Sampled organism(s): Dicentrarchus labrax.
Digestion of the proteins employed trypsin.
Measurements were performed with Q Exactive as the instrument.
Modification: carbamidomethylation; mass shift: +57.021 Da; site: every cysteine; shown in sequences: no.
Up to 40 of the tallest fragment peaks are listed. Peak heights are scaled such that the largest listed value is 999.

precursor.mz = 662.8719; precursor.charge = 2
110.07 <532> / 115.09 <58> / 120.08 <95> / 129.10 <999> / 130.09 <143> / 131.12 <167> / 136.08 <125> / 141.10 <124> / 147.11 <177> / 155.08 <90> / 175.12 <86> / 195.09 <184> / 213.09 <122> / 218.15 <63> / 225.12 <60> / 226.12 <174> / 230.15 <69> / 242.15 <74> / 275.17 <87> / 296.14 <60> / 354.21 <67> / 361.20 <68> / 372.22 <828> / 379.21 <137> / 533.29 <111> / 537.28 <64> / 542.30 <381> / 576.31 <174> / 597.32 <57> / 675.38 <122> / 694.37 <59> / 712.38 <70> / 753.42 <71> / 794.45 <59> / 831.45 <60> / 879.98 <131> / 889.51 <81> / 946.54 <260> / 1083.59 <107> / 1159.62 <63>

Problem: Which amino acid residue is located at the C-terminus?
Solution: Lysine (K).

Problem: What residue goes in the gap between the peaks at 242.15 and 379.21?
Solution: The interval measures 137.06 and matches histidine (H), residue mass 137.06.

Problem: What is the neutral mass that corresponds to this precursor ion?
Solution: The expression (m/z − 1.00728) × 2 evaluates to 1323.729 Da.

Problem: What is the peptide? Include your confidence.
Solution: LQHGTIVGFPGAK (confident, 99%)

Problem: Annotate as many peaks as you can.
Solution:
147.11 y1 +K
218.15 y2 +A
275.17 y3 +G
372.22 y4 +P
576.31 y6 +GF
675.38 y7 +V
889.51 y9 +TI
946.54 y10 +G
1083.59 y11 +H
542.30 y11^2
242.15 b2 +LQ
379.21 b3 +H
537.28 b5 +GT
129.10 y1-H2O
130.09 y1-NH3
354.21 y4-H2O
533.29 y11-H2O^2
597.32 y12-H2O^2
225.12 b2-NH3
361.20 b3-H2O
155.08 PG internal
195.09 HG internal
226.12 PGA internal
296.14 HGT internal
110.07 H immonium
120.08 F immonium

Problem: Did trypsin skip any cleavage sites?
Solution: None.

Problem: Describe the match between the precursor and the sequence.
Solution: Calculated m/z 662.8722 implies an error of -0.5 ppm.

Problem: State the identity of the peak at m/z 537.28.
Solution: The peak at m/z 537.28 comes from b5, that is, the first 5 residues (LQHGT), charge 1+.

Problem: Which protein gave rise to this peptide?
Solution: glutamate dehydrogenase [NAD(P)(+)] (glud1b, A0A8C4IDJ8), residues 337 to 349; number of other genes with the same peptide: 1.